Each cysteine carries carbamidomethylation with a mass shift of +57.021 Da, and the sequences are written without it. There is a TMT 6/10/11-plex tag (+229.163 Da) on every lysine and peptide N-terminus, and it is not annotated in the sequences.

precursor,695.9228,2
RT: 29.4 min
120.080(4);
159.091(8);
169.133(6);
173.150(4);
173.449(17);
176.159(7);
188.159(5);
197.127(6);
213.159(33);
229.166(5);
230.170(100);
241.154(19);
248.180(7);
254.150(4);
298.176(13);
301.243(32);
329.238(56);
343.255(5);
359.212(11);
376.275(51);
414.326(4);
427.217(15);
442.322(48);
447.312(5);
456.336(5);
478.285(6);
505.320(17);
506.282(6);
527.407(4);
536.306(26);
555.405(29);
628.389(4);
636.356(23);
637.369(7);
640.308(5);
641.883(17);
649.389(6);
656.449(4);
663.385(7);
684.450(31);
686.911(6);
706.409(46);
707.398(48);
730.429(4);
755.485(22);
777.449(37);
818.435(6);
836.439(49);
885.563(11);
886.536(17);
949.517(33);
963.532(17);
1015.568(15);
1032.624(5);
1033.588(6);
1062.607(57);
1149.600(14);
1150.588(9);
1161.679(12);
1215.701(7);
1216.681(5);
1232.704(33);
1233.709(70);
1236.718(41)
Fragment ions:
230.170	intact tag
301.243	a1
329.238	b1
376.275	y1
414.326	a2
442.322	b2
505.320	y2
527.407	a3
555.405	b3
636.356	y3
656.449	a4
684.450	b4
686.911	prec-H2O++
707.398	y4
755.485	b5
818.435	y5-H2O
836.439	y5
886.536	b6
949.517	y6
1015.568	b7
1062.607	y7
Peptide call: VLIEAMEK (99%)
Mods: only the fixed ones
Chemical formula: C57[13C]8H113N11[15N]2O17S
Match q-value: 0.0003
Organism: Arabidopsis thaliana

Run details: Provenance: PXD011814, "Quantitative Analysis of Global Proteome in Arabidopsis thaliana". Organism of origin: Arabidopsis thaliana. Conditions of this sample: material: seedling. Digestion: trypsin. MS2 spectra: HCD, acquired on Q Exactive.